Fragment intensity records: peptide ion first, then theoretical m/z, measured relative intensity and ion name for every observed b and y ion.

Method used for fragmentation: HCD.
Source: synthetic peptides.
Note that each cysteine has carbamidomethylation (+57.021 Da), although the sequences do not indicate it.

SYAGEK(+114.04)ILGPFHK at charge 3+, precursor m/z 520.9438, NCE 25
```text
[147.1128, 2] "y1"
[251.1026, 19] "b2"
[284.1717, 1] "y2"
[293.1608, 2] "y5²⁺"
[322.1397, 4] "b3"
[349.7029, 3] "y6²⁺"
[431.2401, 1] "y3"
[527.3138, 4] "y8²⁺"
[528.2929, 5] "y4"
[585.3143, 21] "y5"
[591.8351, 3] "y9²⁺"
[620.3458, 25] "y10²⁺"
[655.8644, 100] "y11²⁺"
[698.3984, 13] "y6"
[737.3961, 5] "y12²⁺"
[750.3417, 2] "b6"
[811.4825, 4] "y7"
[863.4258, 4] "b7"
```

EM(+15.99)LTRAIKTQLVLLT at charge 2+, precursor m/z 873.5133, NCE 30
```text
[233.1496, 11] "y2"
[277.0853, 20] "b2"
[390.1693, 7] "b3"
[594.8239, 18] "b10²⁺"
[647.3181, 11] "b5"
[651.3659, 33] "b11²⁺"
[700.9001, 33] "b12²⁺"
[718.3552, 9] "b6"
[757.4421, 64] "b13²⁺"
[813.9842, 31] "b14²⁺"
[831.4393, 100] "b7"
[915.5873, 4] "y8"
[959.5342, 24] "b8"
[1060.5819, 9] "b9"
[1188.6405, 11] "b10"
[1301.7246, 11] "b11"
[1400.7930, 7] "b12"
```

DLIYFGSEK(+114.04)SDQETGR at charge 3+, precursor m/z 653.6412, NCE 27
```text
[175.1190, 5] "y1"
[229.1183, 56] "b2"
[232.1404, 5] "y2"
[333.1881, 10] "y3"
[342.2024, 28] "b3"
[462.2307, 9] "y4"
[505.2657, 6] "b4"
[517.7467, 10] "y8²⁺"
[582.2680, 4] "y9²⁺"
[590.2892, 11] "y5"
[625.7840, 11] "y10²⁺"
[652.3341, 3] "b5"
[654.2947, 42] "y11²⁺"
[705.3162, 10] "y6"
[727.8290, 79] "y12²⁺"
[792.3483, 36] "y7"
[809.3606, 100] "y13²⁺"
[865.9026, 24] "y14²⁺"
[1034.4861, 16] "y8"
[1163.5287, 7] "y9"
[1250.5608, 4] "y10"
[1307.5822, 11] "y11"
[1454.6506, 4] "y12"
```

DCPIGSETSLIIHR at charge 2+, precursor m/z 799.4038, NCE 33
```text
[175.1190, 23] "y1"
[276.0649, 39] "b2"
[312.1779, 15] "y2"
[373.1176, 7] "b3"
[425.2619, 14] "y3"
[486.2017, 3] "b4"
[538.3460, 10] "y4"
[543.2231, 3] "b5"
[556.8066, 7] "y10²⁺"
[613.3486, 6] "y11²⁺"
[651.4301, 6] "y5"
[661.8750, 46] "y12²⁺"
[738.4621, 10] "y6"
[741.8903, 4] "y13²⁺"
[839.5098, 21] "y7"
[968.5524, 17] "y8"
[1055.5844, 23] "y9"
[1112.6058, 100] "y10"
[1225.6899, 16] "y11"
[1322.7427, 30] "y12"
```

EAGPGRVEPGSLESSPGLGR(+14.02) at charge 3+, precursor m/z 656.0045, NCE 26
```text
[201.0870, 5] "b2"
[246.1561, 5] "y2"
[257.1608, 31] "y5²⁺"
[258.1085, 1] "b3"
[300.6768, 7] "y6²⁺"
[344.1928, 2] "y7²⁺"
[398.7010, 2] "b8²⁺"
[408.7141, 2] "y8²⁺"
[416.2616, 7] "y4"
[465.2562, 5] "y9²⁺"
[475.7382, 2] "b10²⁺"
[513.3143, 100] "y5"
[519.2542, 19] "b11²⁺"
[575.7962, 29] "b12²⁺"
[585.8093, 31] "y12²⁺"
[600.3464, 35] "y6"
[640.3175, 39] "b13²⁺"
[650.3306, 11] "y13²⁺"
[667.3522, 5] "b7"
[683.8335, 14] "b14²⁺"
[687.3784, 85] "y7"
[727.3495, 9] "b15²⁺"
[796.3948, 34] "b8"
[806.4261, 2] "y16²⁺"
[816.4210, 47] "y8"
[854.9525, 6] "y17²⁺"
[883.4632, 20] "y18²⁺"
[918.9818, 2] "y19²⁺"
[929.5051, 7] "y9"
[950.4690, 5] "b10"
[1016.5371, 2] "y10"
[1037.5011, 17] "b11"
[1073.5586, 2] "y11"
[1150.5851, 10] "b12"
[1170.6113, 3] "y12"
[1279.6277, 4] "b13"
[1366.6598, 2] "b14"
[1453.6918, 4] "b15"
```

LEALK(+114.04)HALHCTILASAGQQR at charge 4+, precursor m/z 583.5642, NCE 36
```text
[175.1190, 17] "y1"
[243.1339, 31] "b2"
[280.1510, 5] "y5²⁺"
[303.1775, 12] "y2"
[314.1711, 15] "b3"
[323.6670, 4] "y6²⁺"
[431.2361, 11] "y3"
[488.2576, 100] "y4"
[559.2947, 48] "y5"
[564.3196, 15] "b9²⁺"
[644.3350, 14] "b10²⁺"
[646.3267, 69] "y6"
[694.8588, 42] "b11²⁺"
[717.3638, 50] "y7"
[751.4008, 28] "b12²⁺"
[806.4519, 3] "b6"
[807.9429, 11] "b13²⁺"
[830.4479, 25] "y8"
[843.4614, 8] "b14²⁺"
[877.4890, 5] "b7"
[990.5731, 10] "b8"
[1127.6320, 4] "b9"
```